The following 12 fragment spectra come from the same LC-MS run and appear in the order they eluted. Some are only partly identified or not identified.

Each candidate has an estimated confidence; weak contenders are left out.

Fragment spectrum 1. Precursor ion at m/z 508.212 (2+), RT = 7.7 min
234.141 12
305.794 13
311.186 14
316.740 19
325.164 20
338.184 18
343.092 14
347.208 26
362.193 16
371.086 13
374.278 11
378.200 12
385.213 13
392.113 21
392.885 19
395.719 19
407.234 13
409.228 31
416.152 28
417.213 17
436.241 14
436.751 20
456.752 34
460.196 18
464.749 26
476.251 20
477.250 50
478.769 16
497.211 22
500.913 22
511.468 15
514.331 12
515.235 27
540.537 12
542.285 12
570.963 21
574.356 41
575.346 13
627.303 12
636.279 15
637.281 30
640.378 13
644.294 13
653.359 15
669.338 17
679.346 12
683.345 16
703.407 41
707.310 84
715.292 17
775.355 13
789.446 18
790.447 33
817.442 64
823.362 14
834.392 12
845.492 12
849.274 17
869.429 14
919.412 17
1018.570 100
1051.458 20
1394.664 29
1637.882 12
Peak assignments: 715.292 -> y6; 416.152 -> b3; 515.235 -> b4; 497.211 -> b4-H2O
Match: NWDVGFDY
Posterior probability: 0.45

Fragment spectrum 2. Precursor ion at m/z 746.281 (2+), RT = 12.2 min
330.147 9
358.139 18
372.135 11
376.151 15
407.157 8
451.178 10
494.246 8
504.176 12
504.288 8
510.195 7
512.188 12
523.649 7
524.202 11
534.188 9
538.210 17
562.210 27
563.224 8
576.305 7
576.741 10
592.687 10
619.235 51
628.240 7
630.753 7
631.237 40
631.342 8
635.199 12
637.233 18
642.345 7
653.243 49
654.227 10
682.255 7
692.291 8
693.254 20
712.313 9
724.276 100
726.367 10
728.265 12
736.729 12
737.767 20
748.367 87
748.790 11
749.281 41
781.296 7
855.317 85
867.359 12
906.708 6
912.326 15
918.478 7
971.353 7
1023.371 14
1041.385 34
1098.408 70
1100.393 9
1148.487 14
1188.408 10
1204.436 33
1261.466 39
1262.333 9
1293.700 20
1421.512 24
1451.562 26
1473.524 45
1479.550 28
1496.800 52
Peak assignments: 538.210 -> y4; 653.243 -> y5; 724.276 -> y6; 855.317 -> y7; 1041.385 -> y8; 1098.408 -> y9; 1261.466 -> y10; 631.237 -> y10(2+); 451.178 -> b4; 1023.371 -> y8-H2O; 512.188 -> y8-H2O(2+); 376.151 -> b3-H2O; 619.235 -> b5-H2O; 737.767 -> prec-NH3(2+); 407.157 -> internal YGE[Carbamidomethyl]; 504.176 -> internal E[Carbamidomethyl]MAD
Match: ETYGE[Carbamidomethyl]MADC[Carbamidomethyl]C[Carbamidomethyl]AK
Posterior probability: 0.70
Close rivals: ETYGEM[Carbamidomethyl]ADC[Carbamidomethyl]C[Carbamidomethyl]AK - 0.05
The site of the modification is ambiguous.

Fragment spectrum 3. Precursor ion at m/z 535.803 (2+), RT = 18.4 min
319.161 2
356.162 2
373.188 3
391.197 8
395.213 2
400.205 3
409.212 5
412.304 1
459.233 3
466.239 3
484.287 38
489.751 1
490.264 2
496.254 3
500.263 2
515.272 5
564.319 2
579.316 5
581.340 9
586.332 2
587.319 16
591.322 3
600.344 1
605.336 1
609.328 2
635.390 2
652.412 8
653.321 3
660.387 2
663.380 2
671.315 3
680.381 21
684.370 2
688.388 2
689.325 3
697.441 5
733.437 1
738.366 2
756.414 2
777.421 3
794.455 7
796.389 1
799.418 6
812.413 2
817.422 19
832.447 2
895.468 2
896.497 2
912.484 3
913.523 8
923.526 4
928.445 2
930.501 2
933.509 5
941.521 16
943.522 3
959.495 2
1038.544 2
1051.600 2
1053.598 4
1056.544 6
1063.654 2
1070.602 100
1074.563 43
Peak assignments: none made
Match: unidentified

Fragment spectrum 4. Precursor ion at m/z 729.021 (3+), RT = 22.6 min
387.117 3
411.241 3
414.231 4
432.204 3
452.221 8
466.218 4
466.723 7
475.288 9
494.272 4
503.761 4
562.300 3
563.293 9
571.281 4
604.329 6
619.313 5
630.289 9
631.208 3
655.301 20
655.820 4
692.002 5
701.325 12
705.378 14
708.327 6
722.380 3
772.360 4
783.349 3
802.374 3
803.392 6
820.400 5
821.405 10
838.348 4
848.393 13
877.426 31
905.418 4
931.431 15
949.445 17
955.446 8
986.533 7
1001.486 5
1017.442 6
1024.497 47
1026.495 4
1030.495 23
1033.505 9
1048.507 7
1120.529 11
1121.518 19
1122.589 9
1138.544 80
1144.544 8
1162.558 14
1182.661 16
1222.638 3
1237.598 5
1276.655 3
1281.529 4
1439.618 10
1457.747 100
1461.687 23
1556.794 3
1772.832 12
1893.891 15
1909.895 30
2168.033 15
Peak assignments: none made
Match: unassigned

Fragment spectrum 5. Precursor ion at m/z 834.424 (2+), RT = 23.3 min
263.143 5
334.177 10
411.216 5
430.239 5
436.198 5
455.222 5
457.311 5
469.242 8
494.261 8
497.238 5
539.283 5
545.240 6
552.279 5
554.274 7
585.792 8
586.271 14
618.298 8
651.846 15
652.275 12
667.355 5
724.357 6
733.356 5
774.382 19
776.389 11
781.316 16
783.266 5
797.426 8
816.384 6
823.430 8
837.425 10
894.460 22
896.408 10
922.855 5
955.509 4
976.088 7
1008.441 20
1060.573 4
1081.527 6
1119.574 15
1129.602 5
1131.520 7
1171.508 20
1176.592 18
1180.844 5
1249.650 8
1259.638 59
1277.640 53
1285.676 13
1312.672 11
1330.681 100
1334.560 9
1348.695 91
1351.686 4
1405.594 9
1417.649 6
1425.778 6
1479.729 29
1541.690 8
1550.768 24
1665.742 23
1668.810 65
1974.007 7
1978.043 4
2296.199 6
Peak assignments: 774.382 -> y8; 1081.527 -> y11; 724.357 -> b7; 823.430 -> b8; 894.460 -> b9; 1119.574 -> b11; 1176.592 -> b12; 1277.640 -> b13; 1348.695 -> b14; 1479.729 -> b15; 1550.768 -> b16; 1259.638 -> b13-H2O; 1330.681 -> b14-H2O; 1249.650 -> a13; 455.222 -> internal PQGTA
Match: AEATTLHVAPQGTAMAV
Posterior probability: 0.99
Mods: none
Molecular formula: C71H118N20O24S
Share of listed intensity explained: 50%
Taxon: Homo sapiens

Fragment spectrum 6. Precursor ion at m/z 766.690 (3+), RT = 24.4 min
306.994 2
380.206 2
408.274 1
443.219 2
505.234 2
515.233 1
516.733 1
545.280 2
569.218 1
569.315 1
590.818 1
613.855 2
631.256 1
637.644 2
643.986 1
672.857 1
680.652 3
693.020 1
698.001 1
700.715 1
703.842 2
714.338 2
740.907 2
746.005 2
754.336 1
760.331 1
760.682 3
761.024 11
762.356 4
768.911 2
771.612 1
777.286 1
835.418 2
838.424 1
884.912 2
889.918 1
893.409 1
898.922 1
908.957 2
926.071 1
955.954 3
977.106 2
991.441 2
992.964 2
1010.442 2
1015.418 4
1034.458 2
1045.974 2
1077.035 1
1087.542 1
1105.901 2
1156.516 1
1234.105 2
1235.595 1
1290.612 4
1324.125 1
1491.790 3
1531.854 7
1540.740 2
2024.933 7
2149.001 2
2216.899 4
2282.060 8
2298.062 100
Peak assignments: 515.233 -> y9(2+); 898.922 -> y15(2+); 955.954 -> y16(2+); 2024.933 -> y17; 631.256 -> b5; 505.234 -> b8(2+); 1156.516 -> b9; 703.842 -> b11(2+); 889.918 -> y15-H2O(2+); 991.441 -> b8-H2O; 760.682 -> prec-H2O(3+); 761.024 -> prec-NH3(3+); 2298.062 -> prec
Match: C[Carbamidomethyl]LNNQ[Deamidated]QLHFLHIGSC[Carbamidomethyl]QDGR
Posterior probability: 0.35
Close rivals: C[Carbamidomethyl]LNN[Deamidated]QQLHFLHIGSC[Carbamidomethyl]QDGR - 0.15
The site of the modification is ambiguous.

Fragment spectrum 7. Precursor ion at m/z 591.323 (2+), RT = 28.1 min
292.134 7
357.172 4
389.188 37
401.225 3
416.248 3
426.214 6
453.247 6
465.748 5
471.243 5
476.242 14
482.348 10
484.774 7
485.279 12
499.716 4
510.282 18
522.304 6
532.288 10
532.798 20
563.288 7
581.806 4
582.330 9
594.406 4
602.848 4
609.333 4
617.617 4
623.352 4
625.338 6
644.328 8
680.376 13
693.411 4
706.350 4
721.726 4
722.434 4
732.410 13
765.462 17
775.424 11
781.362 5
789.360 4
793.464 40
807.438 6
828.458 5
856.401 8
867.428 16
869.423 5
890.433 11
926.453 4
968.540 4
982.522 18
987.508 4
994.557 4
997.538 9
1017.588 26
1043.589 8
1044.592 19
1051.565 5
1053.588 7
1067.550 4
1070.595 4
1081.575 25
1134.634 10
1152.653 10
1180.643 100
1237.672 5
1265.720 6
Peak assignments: 292.134 -> y2; 389.188 -> y3; 623.352 -> b6; 680.376 -> b7; 793.464 -> b8; 765.462 -> a8
Match: LAVTTHGLPC[Carbamidomethyl]L
Posterior probability: 0.50

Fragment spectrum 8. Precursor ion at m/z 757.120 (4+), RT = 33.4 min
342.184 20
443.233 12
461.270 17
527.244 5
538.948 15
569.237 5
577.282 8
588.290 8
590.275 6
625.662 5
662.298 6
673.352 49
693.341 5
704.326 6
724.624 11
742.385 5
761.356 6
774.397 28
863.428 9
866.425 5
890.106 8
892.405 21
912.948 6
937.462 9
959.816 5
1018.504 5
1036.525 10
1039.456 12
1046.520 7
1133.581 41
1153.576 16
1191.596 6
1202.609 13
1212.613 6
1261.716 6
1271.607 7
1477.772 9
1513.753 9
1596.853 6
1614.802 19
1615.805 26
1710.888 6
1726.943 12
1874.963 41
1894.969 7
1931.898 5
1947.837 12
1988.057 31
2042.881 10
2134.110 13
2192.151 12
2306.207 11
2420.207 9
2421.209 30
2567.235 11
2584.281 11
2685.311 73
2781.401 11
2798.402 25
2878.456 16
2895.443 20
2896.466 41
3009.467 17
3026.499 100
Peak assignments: none made
Match: none found

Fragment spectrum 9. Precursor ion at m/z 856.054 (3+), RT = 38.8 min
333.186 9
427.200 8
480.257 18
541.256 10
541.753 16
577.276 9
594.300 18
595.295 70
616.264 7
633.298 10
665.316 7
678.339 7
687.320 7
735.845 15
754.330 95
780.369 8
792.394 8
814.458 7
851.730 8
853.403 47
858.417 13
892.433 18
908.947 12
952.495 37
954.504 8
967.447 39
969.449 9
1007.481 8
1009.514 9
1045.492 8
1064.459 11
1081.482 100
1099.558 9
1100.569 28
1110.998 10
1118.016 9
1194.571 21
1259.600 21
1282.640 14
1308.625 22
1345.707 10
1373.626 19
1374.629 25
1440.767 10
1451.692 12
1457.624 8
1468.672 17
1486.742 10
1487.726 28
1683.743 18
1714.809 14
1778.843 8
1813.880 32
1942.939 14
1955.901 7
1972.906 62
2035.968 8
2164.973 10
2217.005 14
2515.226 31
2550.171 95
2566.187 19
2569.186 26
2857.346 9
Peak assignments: none made
Match: no confident match

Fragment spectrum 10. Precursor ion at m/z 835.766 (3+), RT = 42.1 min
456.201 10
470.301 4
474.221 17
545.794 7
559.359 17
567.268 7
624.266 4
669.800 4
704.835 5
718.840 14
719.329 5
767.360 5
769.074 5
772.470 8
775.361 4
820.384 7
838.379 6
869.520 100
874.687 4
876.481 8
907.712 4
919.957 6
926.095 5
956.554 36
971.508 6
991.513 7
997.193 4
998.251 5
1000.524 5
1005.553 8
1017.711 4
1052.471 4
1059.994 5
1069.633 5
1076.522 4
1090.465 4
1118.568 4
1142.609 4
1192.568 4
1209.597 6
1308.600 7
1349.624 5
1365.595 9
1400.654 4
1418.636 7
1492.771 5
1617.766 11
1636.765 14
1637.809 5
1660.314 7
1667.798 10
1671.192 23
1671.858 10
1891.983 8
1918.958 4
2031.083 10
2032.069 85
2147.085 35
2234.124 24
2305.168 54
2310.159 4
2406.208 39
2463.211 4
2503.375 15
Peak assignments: none made
Match: unknown

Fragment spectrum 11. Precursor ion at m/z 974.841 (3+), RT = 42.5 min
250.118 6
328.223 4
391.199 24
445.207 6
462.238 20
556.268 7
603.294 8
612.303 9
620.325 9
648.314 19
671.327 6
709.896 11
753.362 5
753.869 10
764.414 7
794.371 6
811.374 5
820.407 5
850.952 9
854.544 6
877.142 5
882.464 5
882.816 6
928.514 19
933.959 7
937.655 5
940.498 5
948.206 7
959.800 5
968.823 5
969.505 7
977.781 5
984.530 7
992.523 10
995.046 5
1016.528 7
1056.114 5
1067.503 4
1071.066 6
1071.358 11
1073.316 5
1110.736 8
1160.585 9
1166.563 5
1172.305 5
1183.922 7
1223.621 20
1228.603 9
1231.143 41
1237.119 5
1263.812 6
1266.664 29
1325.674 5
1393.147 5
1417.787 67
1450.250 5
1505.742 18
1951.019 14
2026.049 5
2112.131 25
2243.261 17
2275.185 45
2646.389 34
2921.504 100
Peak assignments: 620.325 -> y5; 928.514 -> y16(2+); 2112.131 -> y18; 2275.185 -> y19; 1231.143 -> y20(2+); 1266.664 -> y21(2+); 391.199 -> b3; 462.238 -> b4; 648.314 -> b5; 811.374 -> b6; 1067.503 -> b8; 603.294 -> y5-NH3; 992.523 -> y8-NH3; 445.207 -> b4-NH3; 250.118 -> a2
Match: NYLAWYQQKPGQ[Deamidated]PPKLLIYWASTR
Posterior probability: 0.50

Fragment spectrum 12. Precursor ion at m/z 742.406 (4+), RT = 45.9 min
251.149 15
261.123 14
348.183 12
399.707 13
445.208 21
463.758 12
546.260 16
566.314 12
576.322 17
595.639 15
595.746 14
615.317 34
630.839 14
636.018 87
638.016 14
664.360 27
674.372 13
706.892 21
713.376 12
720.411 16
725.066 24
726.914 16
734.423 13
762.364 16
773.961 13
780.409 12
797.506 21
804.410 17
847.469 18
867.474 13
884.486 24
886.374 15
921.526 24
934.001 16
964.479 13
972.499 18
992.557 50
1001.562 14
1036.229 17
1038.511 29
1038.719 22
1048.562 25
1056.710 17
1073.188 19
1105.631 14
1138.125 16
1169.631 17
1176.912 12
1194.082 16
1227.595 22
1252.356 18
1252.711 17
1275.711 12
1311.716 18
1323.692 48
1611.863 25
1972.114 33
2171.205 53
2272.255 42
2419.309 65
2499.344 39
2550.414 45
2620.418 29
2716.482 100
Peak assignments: 921.526 -> y9; 992.557 -> y10; 1105.631 -> y11; 1252.711 -> y12; 2171.205 -> y21; 2272.255 -> y22; 2419.309 -> y23; 2716.482 -> y26; 251.149 -> b2; 348.183 -> b6(2+); 964.479 -> b9; 445.208 -> internal PAEF
Match: HLPAEFTPAVHASLDKFLASVSTVLTSK
Posterior probability: 0.80

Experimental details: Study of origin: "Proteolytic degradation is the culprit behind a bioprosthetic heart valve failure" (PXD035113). organism=Homo sapiens. Proteins were cut into peptides with trypsin. The mass spectrometer was maXis.